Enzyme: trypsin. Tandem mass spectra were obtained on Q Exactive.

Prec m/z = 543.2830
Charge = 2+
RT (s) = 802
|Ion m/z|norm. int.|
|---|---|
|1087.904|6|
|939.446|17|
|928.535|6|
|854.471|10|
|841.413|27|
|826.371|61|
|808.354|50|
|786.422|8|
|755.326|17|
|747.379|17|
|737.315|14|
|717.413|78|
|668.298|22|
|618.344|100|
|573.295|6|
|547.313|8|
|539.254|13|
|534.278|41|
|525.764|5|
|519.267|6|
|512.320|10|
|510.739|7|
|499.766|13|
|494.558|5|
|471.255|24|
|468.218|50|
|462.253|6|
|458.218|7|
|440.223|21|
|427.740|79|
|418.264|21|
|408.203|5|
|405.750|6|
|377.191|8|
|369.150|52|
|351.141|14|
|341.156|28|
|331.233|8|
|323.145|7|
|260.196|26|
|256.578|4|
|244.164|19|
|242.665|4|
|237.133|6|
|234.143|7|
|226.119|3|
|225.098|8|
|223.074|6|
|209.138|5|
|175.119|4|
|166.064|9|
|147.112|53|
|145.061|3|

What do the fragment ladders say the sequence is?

The neutral mass of the precursor (m/z 543.2830, 2+) is 1084.551 Da.

The y ladder begins at 19.018 (water plus a proton) and is read from the C-terminus:
y1 147.112: +128.094 = K
y2 260.196: +113.084 = L/I
y3 331.233: +71.037 = A
y4 418.264: +87.031 = S
y5 547.313: +129.049 = E
y6 618.344: +71.031 = A
y7 717.413: +99.069 = V
y8 854.471: +137.058 = H
Last y ion to MH+: 231.09 = perhaps C + K, or C + Q (order unknown)

b ions: N-terminus first, starting mass one proton (1.007):
b2 145.061: +144.054 = perhaps G + S (order unknown)
b4 369.150: +224.089 = perhaps H + S (order unknown)
b5 468.218: +99.068 = V
b6 539.254: +71.036 = A
b7 668.298: +129.044 = E
b8 755.326: +87.028 = S
b9 826.371: +71.045 = A
b10 939.446: +113.075 = L/I
Last b ion to MH+ minus water: 128.10 = K

Joining the ladders at b 145.061 and y 854.471: 87.03 = S

Sequence with mass gaps: [144.054]SHVAESALK. Each L may be isoleucine.

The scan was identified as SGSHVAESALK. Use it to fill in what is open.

144.054 Da is SG, whose residues add up to 144.053.
Total: 1084.551 Da calculated, 1084.551 Da from the precursor.

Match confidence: confident, 99%
What each peak is: 147.112: y(1); 260.196: y(2); 331.233: y(3); 418.264: y(4); 547.313: y(5); 618.344: y(6); 717.413: y(7); 854.471: y(8); 427.740: y(8) 2+; 471.255: y(9) 2+; 499.766: y(10) 2+; 145.061: b(2); 369.150: b(4); 468.218: b(5); 539.254: b(6); 668.298: b(7); 755.326: b(8); 826.371: b(9); 939.446: b(10); 462.253: y(9)-H2O 2+; 351.141: b(4)-H2O; 737.315: b(8)-H2O; 808.354: b(9)-H2O; 341.156: a(4); 440.223: a(5); 534.278: precursor-H2O 2+; 209.138: HV-CO internal; 225.098: SH internal; 237.133: HV internal